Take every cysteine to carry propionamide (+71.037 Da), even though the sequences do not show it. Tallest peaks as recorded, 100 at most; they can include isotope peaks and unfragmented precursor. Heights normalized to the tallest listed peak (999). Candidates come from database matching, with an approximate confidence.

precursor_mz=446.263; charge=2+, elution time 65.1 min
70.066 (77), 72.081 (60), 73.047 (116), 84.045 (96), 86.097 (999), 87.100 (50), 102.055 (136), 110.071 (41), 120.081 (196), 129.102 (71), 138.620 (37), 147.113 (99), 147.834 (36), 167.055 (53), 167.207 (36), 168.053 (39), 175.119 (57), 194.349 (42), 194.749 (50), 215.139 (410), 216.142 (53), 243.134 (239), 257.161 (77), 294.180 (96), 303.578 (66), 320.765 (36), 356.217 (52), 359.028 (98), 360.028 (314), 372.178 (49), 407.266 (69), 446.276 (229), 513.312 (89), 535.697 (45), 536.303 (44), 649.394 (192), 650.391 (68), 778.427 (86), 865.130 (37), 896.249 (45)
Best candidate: LEIELFK [99%]
PTMs: none
Elemental formula: C43H70N8O12
Backbone bonds with an ion: 6 of 6
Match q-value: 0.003
Source protein: Vascular cell adhesion protein 1 (VCAM1, A7MBB0)
Protein positions: 437-443
Measured neutral mass: 890.511 Da
Marked peaks: 84.045 [imm. E-H2O], 86.097 [imm. L/I], 87.100 [imm. L/I iso1], 102.055 [imm. E], 120.081 [imm. F], 129.102 [y1-H2O], 147.113 [y1], 215.139 [a2], 216.142 [a2 iso1], 243.134 [b2], 294.180 [y2], 356.217 [b3], 372.178 [EIE internal], 407.266 [y3], 536.303 [y4], 649.394 [y5], 650.391 [y5 iso1], 778.427 [y6]

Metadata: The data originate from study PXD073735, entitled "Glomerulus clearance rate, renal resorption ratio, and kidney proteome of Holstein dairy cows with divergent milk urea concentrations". This sample is of Bos taurus origin. The proteins were cleaved with trypsin. Spectra were acquired on Q Exactive HF.